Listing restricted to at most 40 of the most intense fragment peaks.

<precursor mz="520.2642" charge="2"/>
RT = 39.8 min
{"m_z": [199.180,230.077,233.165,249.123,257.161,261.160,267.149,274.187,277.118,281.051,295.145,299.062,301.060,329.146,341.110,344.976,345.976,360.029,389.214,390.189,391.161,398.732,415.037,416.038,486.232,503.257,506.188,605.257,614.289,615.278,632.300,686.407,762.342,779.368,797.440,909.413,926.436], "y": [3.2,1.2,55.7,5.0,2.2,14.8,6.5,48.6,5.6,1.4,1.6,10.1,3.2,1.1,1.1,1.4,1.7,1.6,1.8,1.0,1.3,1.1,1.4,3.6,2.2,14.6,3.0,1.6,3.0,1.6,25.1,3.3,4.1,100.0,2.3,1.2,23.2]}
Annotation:
230.08 internal ND
233.17 a2
249.12 internal FE-CO
257.16 y2-NH3
261.16 b2
267.15 internal FF-CO
274.19 y2
277.12 internal FE
295.15 internal FF
329.15 internal NDV
389.21 y3
390.19 y6^2
391.16 internal FEN
486.23 y4-NH3
503.26 y4
506.19 internal FEND
614.29 y5-H2O
615.28 y5-NH3
632.30 y5
762.34 y6-NH3
779.37 y6
909.41 y7-NH3
926.44 y7
Match: LFFENDVR
Certainty: 99%
Next best: none close
Molecular formula: C48H70N12O14; Theoretical neutral mass: 1038.5134 Da; Mass error: +0.4 ppm; Intensity explained: 90%; From protein: Phenylalanine--tRNA ligase alpha subunit (pheS, Q8KAM6); Location: 327-334; Measured neutral mass: 1038.514 Da; Order not shown by the fragments: V7-R8

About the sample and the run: The origin of the sample is Chlorobaculum tepidum TLS. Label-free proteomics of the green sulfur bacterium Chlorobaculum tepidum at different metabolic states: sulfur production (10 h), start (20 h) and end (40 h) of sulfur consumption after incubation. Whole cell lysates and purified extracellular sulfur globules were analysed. The sample: material: extracellular sulfur globules; time: 40 hours post incubation. Proteins were proteolysed with trypsin. Method used for fragmentation: HCD.